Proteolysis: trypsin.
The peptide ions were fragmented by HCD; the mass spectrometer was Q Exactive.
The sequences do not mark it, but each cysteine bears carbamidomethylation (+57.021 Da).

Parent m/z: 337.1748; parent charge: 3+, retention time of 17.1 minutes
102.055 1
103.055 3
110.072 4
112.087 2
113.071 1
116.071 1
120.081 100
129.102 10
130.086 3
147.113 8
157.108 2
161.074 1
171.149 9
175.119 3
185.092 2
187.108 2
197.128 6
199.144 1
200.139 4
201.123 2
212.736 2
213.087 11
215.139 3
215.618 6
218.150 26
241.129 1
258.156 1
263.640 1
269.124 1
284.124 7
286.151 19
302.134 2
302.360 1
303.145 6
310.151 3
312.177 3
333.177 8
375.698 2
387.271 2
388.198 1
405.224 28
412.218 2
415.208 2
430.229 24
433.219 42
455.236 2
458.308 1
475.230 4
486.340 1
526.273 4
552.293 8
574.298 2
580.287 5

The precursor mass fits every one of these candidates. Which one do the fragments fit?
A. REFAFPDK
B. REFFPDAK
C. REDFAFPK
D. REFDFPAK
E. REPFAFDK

Result: B, REFFPDAK. Series b and y, matched ions: 3 for A, 8 for B, 3 for C, 4 for D and 2 for E.

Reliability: 0.99
Fragment ions:
- y_1, 147.113
- y_2, 218.150
- y_3, 333.177
- y_4, 430.229
- y_4^2+, 215.618
- b_2, 286.151
- b_3, 433.219
- b_4, 580.287
- y_1-18, 129.102
- y_1-17, 130.086
- y_2-18, 200.139
- y_2-17, 201.123
- y_4-18, 412.218
- b_2-17, 269.124
- b_3-18, 415.208
- a_2, 258.156
- a_3, 405.224
- a_4, 552.293
- PD-28 internal, 185.092
- PD internal, 213.087
- PDA internal, 284.124
- imm. E, 102.055
- imm. R-17, 112.087
- imm. F, 120.081